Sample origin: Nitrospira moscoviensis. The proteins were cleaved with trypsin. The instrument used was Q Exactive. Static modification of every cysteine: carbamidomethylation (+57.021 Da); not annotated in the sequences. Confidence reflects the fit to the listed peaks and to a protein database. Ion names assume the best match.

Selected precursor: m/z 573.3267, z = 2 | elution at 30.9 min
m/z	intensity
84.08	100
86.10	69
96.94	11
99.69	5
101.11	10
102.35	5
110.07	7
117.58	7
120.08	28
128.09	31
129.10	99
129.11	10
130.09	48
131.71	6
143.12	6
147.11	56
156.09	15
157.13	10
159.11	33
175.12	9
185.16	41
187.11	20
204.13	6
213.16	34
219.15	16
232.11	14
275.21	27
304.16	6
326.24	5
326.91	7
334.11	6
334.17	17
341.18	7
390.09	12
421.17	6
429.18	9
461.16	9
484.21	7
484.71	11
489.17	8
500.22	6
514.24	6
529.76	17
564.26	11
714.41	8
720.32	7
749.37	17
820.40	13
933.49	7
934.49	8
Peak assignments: 147.11 y1 +K | 204.13 y2 +G | 749.37 y8 | 820.40 y9 +A | 933.49 y10 +I | 213.16 b2 +LV | 326.24 b3 +I | 129.10 y1-H2O | 130.09 y1-NH3 | 187.11 y2-NH3 | 185.16 a2 | 84.08 imm. K-NH3 | 86.10 imm. L/I | 101.11 imm. K | 934.49 y10+i
Suggested sequence: LVIAGTSSNVGK
Confidence: 0.90
Runners-up: none found
Monoisotopic mass: 1144.6452 Da
Error: -5.5 ppm
Matched intensity: 57%
Cleavages seen: 5 of 11
Protein: Cobyrinate a,c-diamide synthase (cobB, A0A0K2GAQ6)
Protein positions: 6-17
Measured neutral mass: 1144.639 Da
Residues the ladder does not order: L1-V2, G5-V10